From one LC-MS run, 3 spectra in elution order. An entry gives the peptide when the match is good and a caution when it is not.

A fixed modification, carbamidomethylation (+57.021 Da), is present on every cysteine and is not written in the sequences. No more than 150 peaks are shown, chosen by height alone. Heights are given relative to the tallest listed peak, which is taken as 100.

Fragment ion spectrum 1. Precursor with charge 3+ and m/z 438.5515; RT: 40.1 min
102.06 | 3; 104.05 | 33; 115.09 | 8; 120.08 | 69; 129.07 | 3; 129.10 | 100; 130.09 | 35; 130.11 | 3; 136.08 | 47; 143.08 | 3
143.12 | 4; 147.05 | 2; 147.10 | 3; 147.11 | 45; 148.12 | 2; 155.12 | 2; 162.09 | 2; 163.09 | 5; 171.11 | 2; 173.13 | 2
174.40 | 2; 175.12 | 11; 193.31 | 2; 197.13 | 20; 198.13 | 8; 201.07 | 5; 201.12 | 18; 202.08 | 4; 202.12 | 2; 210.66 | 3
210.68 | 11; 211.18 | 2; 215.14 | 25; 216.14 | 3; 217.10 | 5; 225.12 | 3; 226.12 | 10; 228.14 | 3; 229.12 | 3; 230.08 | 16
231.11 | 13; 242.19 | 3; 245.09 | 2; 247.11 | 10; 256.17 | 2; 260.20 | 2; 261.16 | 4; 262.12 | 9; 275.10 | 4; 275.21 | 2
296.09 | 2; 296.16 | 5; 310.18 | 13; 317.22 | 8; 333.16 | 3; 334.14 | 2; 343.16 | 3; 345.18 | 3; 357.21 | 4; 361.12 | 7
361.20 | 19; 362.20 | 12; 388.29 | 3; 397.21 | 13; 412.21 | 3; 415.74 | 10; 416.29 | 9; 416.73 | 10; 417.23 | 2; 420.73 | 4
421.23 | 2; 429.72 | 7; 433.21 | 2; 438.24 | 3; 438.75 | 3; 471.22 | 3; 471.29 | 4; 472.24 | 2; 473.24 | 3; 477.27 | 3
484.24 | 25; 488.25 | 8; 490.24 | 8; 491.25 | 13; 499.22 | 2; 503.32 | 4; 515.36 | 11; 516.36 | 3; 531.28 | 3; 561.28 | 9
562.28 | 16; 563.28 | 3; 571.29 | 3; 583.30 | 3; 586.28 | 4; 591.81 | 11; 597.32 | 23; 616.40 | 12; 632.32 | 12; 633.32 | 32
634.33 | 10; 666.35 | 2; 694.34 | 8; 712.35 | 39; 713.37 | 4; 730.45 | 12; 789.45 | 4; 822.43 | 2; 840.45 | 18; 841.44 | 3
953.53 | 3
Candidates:
1. MNDIKDLSSYK [secure, 99%]
Fragment annotation: 104.05 Imm-M, 129.10 y1-H2O, 130.09 y1-NH3, 130.11 y1-H2O M+1, 136.08 Imm-Y, 147.11 y1, 148.12 y1 M+1, 310.18 y2, 343.16 int(NDI), 357.21 int(DIK), 361.12 b3, 397.21 y3, 412.21 y7-NH3^2+, 420.73 y7^2+, 421.23 y7^2+ M+1, 472.24 int(DIKD), 477.27 y8^2+, 484.24 y4, 583.30 y10-NH3^2+, 591.81 y10^2+, 597.32 y5, 694.34 y6-H2O, 712.35 y6, 822.43 y7-H2O, 840.45 y7, 953.53 y8

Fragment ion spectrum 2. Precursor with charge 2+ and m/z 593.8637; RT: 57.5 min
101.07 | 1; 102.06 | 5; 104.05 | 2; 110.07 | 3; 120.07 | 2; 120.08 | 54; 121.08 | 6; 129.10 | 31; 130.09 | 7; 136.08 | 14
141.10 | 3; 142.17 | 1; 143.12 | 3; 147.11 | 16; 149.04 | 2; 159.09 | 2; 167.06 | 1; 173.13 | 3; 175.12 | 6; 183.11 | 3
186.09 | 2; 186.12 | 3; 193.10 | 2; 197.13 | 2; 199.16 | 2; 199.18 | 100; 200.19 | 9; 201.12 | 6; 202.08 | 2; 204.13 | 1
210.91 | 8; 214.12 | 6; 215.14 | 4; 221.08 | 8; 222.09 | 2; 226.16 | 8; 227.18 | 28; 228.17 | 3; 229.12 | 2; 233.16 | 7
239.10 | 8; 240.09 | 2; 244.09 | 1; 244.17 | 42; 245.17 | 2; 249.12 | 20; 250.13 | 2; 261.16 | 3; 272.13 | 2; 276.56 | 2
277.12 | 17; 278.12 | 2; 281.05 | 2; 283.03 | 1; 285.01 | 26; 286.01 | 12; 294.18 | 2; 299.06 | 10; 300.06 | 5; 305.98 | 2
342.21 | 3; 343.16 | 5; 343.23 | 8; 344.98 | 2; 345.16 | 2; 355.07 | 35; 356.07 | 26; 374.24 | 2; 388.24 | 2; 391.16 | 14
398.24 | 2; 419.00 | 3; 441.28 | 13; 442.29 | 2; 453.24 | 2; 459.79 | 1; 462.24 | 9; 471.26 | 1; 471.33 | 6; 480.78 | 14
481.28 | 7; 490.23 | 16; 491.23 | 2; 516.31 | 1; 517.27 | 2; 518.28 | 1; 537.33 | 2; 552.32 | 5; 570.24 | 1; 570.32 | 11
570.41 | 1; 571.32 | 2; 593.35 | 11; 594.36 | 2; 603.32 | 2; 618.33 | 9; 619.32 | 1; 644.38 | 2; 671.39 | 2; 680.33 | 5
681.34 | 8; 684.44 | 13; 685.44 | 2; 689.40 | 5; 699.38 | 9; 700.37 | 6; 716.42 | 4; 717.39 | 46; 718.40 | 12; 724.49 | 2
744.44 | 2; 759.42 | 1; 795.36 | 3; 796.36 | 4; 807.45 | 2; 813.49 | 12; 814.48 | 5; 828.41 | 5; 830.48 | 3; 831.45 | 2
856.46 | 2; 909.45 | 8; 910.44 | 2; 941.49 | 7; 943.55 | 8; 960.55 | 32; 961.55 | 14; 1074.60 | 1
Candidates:
1. IIFKDPKTPK [uncertain, 45%]
Fragment annotation: 120.08 Imm-F, 121.08 Imm-F M+1, 129.10 y1-H2O, 130.09 y1-NH3, 147.11 y1, 199.18 a2, 200.19 a2 M+1, 226.16 y2-H2O, 227.18 b2, 244.17 y2, 245.17 y2 M+1, 374.24 b3, 398.24 y7-H2O^2+, 480.78 y8^2+, 481.28 y8^2+ M+1, 537.33 y9^2+, 813.49 y7, 814.48 y7 M+1, 960.55 y8, 961.55 y8 M+1

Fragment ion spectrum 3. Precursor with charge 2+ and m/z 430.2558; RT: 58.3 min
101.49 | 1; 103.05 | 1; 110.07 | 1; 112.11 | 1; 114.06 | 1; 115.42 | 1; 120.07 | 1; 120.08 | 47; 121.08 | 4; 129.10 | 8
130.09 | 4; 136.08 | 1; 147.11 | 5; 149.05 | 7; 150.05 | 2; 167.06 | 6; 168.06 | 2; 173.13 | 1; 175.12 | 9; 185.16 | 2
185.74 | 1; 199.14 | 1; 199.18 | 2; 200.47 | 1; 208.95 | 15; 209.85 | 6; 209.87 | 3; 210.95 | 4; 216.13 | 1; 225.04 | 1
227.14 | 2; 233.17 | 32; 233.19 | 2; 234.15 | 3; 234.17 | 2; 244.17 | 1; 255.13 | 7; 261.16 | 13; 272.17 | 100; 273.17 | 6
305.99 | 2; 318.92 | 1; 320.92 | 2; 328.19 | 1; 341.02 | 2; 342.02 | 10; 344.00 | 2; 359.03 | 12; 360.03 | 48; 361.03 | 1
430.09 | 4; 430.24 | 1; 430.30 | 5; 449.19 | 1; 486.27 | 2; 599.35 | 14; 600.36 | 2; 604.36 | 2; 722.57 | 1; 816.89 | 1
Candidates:
1. FIIVDPR [uncertain, 45%]
Fragment annotation: 120.08 Imm-F, 121.08 Imm-F M+1, 175.12 y1, 233.17 a2, 234.17 a2 M+1, 261.16 b2, 272.17 y2, 273.17 y2 M+1, 328.19 int(IVD), 486.27 y4, 599.35 y5, 600.36 y5 M+1

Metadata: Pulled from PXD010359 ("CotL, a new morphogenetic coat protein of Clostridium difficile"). Sample from Clostridioides difficile 630. The sample: strain: 630; material: spores; extract: total spore proteins, urea 8 M. Peptides were generated by digestion with trypsin. Measured on Q Exactive HF (HCD).